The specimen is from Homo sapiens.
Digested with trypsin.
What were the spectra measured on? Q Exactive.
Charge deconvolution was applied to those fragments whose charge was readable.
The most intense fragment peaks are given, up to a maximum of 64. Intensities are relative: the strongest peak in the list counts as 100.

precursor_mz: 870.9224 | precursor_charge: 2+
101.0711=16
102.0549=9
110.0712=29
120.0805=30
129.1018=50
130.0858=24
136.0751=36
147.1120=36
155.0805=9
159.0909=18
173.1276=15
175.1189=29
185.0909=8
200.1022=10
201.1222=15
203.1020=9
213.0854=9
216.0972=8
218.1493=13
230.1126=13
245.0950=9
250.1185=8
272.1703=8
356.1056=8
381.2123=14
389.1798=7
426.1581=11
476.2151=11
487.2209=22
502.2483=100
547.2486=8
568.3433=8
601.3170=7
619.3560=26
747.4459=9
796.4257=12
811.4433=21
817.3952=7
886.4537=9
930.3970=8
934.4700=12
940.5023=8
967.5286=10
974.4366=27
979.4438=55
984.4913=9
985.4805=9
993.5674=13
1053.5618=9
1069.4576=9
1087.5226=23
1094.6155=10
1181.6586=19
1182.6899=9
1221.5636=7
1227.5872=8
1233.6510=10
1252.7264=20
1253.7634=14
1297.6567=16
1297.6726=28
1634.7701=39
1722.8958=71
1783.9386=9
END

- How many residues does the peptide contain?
  Peptide length = 15 residues.

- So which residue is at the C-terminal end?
  K = lysine.

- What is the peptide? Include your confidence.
  1. QEDAPM(+15.99)IEPLVPEEK (99%)

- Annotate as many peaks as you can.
  101.0711 -> a1, 102.0549 -> imm E, 129.1018 -> y1-H2O, 130.0858 -> y1-NH3, 147.1120 -> y1, 230.1126 -> a2, 356.1056 -> b3-NH3, 426.1581 -> b4-H2O, 487.2209 -> int(PM(+15.99)IE), 502.2483 -> y4, 601.3170 -> y5, 811.4433 -> y7, 930.3970 -> b8, 940.5023 -> y8, 1053.5618 -> y9, 1221.5636 -> b11-H2O, 1297.6726 -> y11

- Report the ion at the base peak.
  The ion y4 accounts for m/z 502.2483: the last 4 residues (PEEK), charge 1+.

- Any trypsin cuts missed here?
  No missed sites.

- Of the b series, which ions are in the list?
  b8.

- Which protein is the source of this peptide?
  Isoform 2 of Band 4.1-like protein 3 (EPB41L3, Q9Y2J2-2), residues 589 to 603.